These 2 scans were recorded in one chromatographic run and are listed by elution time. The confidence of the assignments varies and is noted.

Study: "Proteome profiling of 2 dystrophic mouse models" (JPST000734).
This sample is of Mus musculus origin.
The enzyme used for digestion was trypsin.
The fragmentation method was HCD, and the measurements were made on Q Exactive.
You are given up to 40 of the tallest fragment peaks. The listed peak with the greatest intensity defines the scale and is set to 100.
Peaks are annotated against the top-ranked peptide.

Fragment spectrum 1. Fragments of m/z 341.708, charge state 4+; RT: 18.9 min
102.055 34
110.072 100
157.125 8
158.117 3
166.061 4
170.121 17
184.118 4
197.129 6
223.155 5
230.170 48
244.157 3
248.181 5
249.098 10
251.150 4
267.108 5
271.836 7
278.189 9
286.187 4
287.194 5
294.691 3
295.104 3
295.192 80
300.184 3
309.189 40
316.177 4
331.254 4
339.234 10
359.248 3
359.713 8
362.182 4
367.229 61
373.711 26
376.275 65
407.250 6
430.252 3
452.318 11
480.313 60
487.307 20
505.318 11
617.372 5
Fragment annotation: [(376.28, "y1+"), (505.32, "y2+"), (367.23, "b1+"), (184.12, "b1++"), (480.31, "b2+"), (617.37, "b3+"), (309.19, "b3++"), (373.71, "b4++"), (430.25, "b5++"), (359.25, "y1-NH3+"), (487.31, "y2-H2O+"), (244.16, "y2-H2O++"), (300.18, "b3-H2O++"), (339.23, "a1+"), (452.32, "a2+"), (223.16, "internal-IH-CO"), (249.10, "internal-HE-H2O"), (251.15, "internal-IH"), (267.11, "internal-HE"), (102.06, "imm. E"), (110.07, "imm. H"), (230.17, "tag ion")]
Interpretation: (tmt)-HIHELEK(tmt)
Confidence in the match: high
Share of listed intensity explained: 75%
Precursor neutral mass: 1362.803 Da

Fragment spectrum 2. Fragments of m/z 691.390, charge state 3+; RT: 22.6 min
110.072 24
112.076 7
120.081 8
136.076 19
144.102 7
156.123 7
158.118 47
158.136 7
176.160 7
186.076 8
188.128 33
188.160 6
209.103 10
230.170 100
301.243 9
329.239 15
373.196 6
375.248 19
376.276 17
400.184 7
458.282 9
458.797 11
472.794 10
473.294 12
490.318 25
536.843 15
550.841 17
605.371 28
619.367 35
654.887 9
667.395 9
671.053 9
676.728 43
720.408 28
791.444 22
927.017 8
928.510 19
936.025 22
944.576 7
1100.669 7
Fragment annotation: none made
Interpretation: no peptide assigned
Precursor neutral mass: 2071.148 Da